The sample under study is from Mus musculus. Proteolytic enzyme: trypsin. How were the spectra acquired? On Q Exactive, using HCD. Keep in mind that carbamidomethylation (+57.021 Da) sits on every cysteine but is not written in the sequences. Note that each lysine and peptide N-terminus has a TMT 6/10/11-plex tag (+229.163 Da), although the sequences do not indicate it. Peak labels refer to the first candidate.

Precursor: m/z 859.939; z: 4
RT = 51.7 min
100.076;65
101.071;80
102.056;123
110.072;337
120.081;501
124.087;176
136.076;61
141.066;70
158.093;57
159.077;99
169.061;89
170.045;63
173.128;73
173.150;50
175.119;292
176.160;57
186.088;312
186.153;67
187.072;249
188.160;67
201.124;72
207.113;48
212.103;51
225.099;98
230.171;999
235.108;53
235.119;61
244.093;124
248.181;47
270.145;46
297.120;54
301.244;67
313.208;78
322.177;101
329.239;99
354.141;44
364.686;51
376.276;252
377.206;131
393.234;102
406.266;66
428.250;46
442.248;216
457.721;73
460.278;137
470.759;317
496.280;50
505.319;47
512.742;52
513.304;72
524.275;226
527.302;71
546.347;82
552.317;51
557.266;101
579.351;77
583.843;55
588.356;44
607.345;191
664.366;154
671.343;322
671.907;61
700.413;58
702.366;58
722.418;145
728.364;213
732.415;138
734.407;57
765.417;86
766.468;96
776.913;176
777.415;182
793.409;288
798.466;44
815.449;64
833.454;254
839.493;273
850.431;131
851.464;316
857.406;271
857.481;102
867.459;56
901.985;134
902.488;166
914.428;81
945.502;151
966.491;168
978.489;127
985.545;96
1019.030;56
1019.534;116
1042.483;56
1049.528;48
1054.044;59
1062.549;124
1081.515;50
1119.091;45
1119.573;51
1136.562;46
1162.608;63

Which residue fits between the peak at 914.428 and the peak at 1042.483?
The gap equals 128.055 and corresponds to glutamine (Q), which has a residue mass of 128.059.

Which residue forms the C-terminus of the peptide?
The residue is arginine (R).

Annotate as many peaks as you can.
{"101.07": "imm. Q", "102.06": "imm. E", "110.07": "imm. H", "120.08": "imm. F", "136.08": "imm. Y", "158.09": "y1-NH3", "175.12": "y1", "230.17": "whole tag", "244.09": "int GEG", "377.21": "b1", "460.28": "b2-CH4SO", "496.28": "a2", "524.28": "b2", "552.32": "y4", "607.35": "b3-CH4SO", "664.37": "b4-CH4SO", "671.34": "b3", "702.37": "int NKDD", "722.42": "y6", "728.36": "b4", "776.91": "y11^2+", "777.42": "y11^2+ isotope", "793.41": "b5-CH4SO", "833.45": "y12^2+", "850.43": "b6-CH4SO", "851.46": "y7", "857.41": "b5", "901.99": "y13^2+", "902.49": "y13^2+ isotope", "914.43": "b6", "945.50": "y14^2+", "966.49": "y8", "978.49": "b7-CH4SO", "1019.03": "y15^2+", "1019.53": "y15^2+ isotope", "1042.48": "b7", "1049.53": "b8-CH4SO", "1054.04": "y16-NH3^2+", "1062.55": "y16^2+", "1081.52": "y9", "1119.09": "y17^2+", "1136.56": "b9-CH4SO", "1162.61": "y18^2+"}

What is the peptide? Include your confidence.
M[Oxidation]FFGEGQASLSFSHLNKDDEGLYTLR - near certain

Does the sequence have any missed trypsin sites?
Yes: after K17 (1 in all).

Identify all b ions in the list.
b1, b2, b3, b4, b5, b6 and b7.